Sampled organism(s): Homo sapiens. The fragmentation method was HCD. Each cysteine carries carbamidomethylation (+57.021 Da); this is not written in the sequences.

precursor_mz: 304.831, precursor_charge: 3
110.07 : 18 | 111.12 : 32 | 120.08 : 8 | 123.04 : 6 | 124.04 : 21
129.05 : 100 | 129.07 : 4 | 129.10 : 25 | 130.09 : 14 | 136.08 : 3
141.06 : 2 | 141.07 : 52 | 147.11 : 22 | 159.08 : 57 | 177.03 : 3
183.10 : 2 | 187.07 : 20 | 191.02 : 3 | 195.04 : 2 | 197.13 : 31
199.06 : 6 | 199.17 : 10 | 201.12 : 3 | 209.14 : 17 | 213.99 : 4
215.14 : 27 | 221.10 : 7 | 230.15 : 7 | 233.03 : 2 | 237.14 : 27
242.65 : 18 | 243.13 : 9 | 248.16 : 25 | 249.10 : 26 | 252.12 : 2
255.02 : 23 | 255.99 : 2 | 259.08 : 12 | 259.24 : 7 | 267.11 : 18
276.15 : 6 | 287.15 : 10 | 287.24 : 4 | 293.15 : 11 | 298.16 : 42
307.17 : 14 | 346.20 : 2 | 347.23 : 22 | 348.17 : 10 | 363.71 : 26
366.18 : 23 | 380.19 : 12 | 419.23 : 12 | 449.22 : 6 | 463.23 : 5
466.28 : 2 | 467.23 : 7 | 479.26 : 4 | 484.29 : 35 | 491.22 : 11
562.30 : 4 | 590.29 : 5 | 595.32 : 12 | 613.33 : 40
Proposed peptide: GEIEHVTK
How sure: 99%
Elemental formula: C39H65N11O14
Theoretical neutral mass: 911.4712 Da
Backbone bonds with an ion: 6 of 7
Protein: Condensin-2 complex subunit D3 (NCAPD3, P42695)
Location: 1403-1410
Measured neutral mass: 911.471 Da
Order taken from the database: G1-E2
Peak labels: 159.08 [a2] | 298.16 [y5-H2O++] | 613.33 [y5] | 484.29 [y4] | 363.71 [y6++] | 248.16 [y2] | 129.10 [y1-H2O] | 366.18 [EHV internal] | 147.11 [y1] | 347.23 [y3] | 187.07 [b2] | 110.07 [imm. H] | 242.65 [y4++] | 130.09 [y1-NH3] | 307.17 [y5++] | 595.32 [y5-H2O] | 380.19 [IEH internal] | 419.23 [y7-H2O++] | 348.17 [EHV-H2O internal] | 467.23 [EHVT internal] | 230.15 [y2-H2O] | 479.26 [IEHV internal] | 466.28 [y4-H2O]